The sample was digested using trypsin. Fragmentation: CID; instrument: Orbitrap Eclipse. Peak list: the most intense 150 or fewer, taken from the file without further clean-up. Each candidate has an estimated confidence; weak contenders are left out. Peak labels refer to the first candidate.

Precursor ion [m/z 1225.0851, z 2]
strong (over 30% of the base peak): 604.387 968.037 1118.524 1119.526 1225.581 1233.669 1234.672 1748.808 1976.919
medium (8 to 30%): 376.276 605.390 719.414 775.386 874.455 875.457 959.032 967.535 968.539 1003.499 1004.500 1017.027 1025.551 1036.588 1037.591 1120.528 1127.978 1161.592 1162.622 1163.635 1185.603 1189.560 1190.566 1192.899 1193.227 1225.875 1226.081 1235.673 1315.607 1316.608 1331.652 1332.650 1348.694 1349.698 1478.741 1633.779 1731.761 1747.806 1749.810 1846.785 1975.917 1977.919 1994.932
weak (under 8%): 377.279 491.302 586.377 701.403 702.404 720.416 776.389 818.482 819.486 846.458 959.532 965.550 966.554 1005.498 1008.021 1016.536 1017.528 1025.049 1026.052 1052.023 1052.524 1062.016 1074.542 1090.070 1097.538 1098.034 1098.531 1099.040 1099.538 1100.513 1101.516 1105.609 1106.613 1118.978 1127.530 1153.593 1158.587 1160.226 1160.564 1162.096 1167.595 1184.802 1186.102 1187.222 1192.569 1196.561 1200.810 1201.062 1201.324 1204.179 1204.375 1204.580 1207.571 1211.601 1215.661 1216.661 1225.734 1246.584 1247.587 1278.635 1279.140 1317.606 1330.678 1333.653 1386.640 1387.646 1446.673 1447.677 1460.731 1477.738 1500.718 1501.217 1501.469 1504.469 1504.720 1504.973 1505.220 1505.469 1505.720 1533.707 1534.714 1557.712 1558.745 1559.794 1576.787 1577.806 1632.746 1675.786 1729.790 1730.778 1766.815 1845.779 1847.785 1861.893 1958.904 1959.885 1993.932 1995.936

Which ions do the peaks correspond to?
376.276 y1 +K(tmt)
491.302 y2 +D
604.387 y3 +L
719.414 y4 +D
818.482 y5 +V
965.550 y6 +F
1036.588 y7 +A
1331.652 y10 +AGS(ph)
1446.673 y11 +D
775.386 b4
874.455 b5 +V
1003.499 b6 +E
1118.524 b7 +D
1189.560 b8 +A
1246.584 b9 +G
1845.779 b14
586.377 y3-H2O
701.403 y4-H2O
1105.609 y8-H3PO4
1162.622 y9-H3PO4
1233.669 y10-H3PO4
1348.694 y11-H3PO4
1477.738 y12-H3PO4
1557.712 y12-H2O
967.535 y14-H3PO4(2+)
1025.049 y15-H3PO4(2+)
1100.513 b7-H2O
1315.607 b10-H3PO4
1386.640 b11-H3PO4
1533.707 b12-H3PO4
1747.806 b14-H3PO4
1975.917 b16-H3PO4
846.458 a5
377.279 y1 isotope
605.390 y3 isotope
702.404 y4-H2O isotope
720.416 y4 isotope
776.389 b4 isotope
819.486 y5 isotope
875.457 b5 isotope
966.554 y6 isotope
1004.500 b6 isotope
1005.498 b6 2nd isotope
1037.591 y7 isotope
1101.516 b7-H2O isotope
1106.613 y8-H3PO4 isotope
1119.526 b7 isotope
1120.528 b7 2nd isotope
1163.635 y9-H3PO4 isotope
1190.566 b8 isotope
1234.672 y10-H3PO4 isotope
1235.673 y10-H3PO4 2nd isotope
1247.587 b9 isotope
1316.608 b10-H3PO4 isotope
1317.606 b10-H3PO4 2nd isotope
1332.650 y10 isotope
1333.653 y10 2nd isotope
1349.698 y11-H3PO4 isotope
1387.646 b11-H3PO4 isotope
1447.677 y11 isotope
1478.741 y12-H3PO4 isotope
1534.714 b12-H3PO4 isotope

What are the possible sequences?
1. (ac)-MEDK(tmt)VEDAGS(ph)AFVDLDK(tmt), 99%

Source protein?
Eukaryotic translation initiation factor 2 subunit beta (PF3D7_1010600, Q8IJT9), residues 1 to 17.

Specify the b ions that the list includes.
b4, b5, b6, b7, b8, b9 and b14.

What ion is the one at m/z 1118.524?
Assignment for m/z 1118.524: b7, i.e. the first 7 residues (MEDKVED), charge 1+.

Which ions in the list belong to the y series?
y1, y2, y3, y4, y5, y6, y7, y10 and y11.